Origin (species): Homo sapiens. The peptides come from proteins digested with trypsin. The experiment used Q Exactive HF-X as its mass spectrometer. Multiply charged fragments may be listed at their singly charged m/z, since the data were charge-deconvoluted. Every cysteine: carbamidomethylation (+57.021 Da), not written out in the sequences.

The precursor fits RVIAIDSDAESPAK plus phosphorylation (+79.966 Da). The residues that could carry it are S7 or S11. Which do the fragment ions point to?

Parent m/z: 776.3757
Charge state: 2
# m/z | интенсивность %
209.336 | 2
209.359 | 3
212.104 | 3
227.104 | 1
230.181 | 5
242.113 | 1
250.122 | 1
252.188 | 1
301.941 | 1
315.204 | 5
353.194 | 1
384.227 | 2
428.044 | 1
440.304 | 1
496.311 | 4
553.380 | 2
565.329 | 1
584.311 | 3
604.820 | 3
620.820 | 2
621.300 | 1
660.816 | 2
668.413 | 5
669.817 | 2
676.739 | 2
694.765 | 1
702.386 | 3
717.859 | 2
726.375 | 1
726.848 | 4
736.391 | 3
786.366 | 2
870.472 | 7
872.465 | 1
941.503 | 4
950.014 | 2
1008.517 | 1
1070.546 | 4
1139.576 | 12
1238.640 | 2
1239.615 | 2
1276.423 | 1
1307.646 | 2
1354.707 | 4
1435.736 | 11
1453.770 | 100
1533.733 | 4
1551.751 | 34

Modification site S11, peptide RVIAIDSDAES[Phospho]PAK. Placement on S11 fits b8 at 870.472, b9 at 941.503 and b10 at 1070.546; placement on S7 does not.

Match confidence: firm
Peak annotations: y3 (315.20) | y4-H3PO4 (384.23) | b4 (440.30) | b5 (553.38) | y6-H3PO4 (584.31) | b6 (668.41) | y8-H3PO4 (786.37) | b8 (870.47) | b9 (941.50) | b10 (1070.55) | b11-H3PO4 (1139.58) | b13-H3PO4 (1307.65) | precursor (1551.75)